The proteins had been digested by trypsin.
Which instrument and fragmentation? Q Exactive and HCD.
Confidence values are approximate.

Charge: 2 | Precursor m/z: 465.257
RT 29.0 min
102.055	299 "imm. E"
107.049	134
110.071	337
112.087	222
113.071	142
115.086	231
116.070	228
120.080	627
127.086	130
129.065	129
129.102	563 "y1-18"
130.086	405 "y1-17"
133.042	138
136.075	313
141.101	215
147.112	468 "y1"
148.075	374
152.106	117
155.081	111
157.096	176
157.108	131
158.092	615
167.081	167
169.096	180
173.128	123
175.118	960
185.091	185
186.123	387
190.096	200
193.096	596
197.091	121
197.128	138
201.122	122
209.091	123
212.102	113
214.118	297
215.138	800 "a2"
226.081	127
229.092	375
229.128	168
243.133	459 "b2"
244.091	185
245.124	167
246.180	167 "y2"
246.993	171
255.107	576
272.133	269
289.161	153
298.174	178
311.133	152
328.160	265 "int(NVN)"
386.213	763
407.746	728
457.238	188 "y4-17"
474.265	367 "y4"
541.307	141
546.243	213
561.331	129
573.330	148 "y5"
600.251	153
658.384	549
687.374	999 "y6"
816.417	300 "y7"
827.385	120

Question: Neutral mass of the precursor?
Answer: 928.499 Da, i.e. (m/z − 1.00728) × 2.

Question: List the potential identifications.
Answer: LENVNNVK (confidence 0.99)